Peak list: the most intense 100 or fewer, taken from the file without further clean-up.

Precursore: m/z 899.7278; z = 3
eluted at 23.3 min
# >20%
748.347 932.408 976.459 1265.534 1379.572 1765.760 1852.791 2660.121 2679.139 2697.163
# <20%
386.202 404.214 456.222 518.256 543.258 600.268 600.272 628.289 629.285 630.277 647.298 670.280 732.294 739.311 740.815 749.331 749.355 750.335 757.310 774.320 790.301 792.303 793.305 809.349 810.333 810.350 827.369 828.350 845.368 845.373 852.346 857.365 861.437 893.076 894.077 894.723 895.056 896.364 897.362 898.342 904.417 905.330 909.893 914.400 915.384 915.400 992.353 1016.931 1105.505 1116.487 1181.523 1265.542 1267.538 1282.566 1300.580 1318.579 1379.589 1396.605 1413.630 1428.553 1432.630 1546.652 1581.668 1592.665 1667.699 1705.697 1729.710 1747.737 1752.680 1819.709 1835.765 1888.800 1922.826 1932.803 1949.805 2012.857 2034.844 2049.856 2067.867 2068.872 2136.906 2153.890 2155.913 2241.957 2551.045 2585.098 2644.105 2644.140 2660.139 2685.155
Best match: INNNSSGSASPSTTNC[Carbamidomethyl]EDITENQEK
Assignment confidence: high
Modified residues: carbamidomethylation on C16; Molecular formula: C104H169N33O49S; Theoretical neutral mass: 2696.1468 Da; Precursor mass error: +5.5 ppm; Share of listed intensity explained: 67%; Backbone bonds with an ion: 17 of 24; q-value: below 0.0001
Fragment matches:
404.214 y3
518.256 y4
647.298 y5
748.347 y6
861.437 y7
976.459 y8
1105.505 y9
1265.534 y10
1379.572 y11
740.815 y12^2+
1581.668 y13
1765.760 y15
1852.791 y16
2067.867 y19
2241.957 y21
456.222 b4
543.258 b5
630.277 b6
845.373 b9
932.408 b10
1116.487 b12
1318.579 b14
1432.630 b15
1592.665 b16
1949.805 b19
2551.045 b24
386.202 y3-H2O
629.285 y5-H2O
732.294 y12-NH3^2+
1747.737 y15-H2O
1835.765 y16-NH3
2049.856 y19-H2O
2136.906 y20-H2O
670.280 b7-NH3
757.310 b8-NH3
827.369 b9-H2O
828.350 b9-NH3
914.400 b10-H2O
915.384 b10-NH3
1300.580 b14-H2O
1819.709 b18-NH3
1932.803 b19-NH3
904.417 a10
2697.163 prec
749.355 y6 M+1
915.400 b10-H2O M+1
2068.872 y19 M+1

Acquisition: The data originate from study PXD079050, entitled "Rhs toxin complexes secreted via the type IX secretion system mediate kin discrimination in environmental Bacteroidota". The sample analysed here came from Chryseobacterium nematophagum. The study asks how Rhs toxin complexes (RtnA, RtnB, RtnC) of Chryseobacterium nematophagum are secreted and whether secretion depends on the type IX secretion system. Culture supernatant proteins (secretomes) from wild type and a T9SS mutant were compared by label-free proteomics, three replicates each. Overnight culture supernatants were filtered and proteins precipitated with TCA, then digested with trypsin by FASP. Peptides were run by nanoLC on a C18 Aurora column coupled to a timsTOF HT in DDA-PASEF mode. The sample: material: culture supernatant (secreted proteins); genotype: wild type; time: overnight culture; extract: TCA precipitation. Digest: trypsin. The mass spectrometer used for acquisition was timsTOF HT.